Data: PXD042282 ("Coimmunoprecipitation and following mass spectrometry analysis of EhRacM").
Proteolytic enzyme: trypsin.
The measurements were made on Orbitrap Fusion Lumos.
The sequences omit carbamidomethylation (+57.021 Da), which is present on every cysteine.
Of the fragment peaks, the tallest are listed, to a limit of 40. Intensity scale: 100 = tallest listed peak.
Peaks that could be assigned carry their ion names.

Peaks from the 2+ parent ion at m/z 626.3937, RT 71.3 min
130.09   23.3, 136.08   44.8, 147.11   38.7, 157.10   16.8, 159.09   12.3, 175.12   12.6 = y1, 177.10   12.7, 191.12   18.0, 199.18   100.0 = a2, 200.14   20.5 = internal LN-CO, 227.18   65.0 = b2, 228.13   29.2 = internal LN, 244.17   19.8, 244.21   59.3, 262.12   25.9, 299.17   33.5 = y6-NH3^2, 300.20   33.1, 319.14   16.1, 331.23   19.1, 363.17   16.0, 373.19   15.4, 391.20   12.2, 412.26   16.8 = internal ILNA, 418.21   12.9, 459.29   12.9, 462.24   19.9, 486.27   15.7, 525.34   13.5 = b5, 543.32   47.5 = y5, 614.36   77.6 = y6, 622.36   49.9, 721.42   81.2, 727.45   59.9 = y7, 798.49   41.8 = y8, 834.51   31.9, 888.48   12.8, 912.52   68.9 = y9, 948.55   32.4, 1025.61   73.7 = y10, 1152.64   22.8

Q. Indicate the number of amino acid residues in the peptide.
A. Its length is 12 residues.

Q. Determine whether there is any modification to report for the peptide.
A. No reportable modification.

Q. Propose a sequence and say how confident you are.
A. IILNAIAPLTGR 99%
Further peaks fit a co-eluting peptide: VGFNIVYQAIK/2 at m/z 626.36, with 147.11 y1; 157.10 b2; 331.23 y3; 418.21 b4; 459.29 y4; 622.36 y5; 721.42 y6; 834.51 y7; 948.55 y8; 1152.64 y10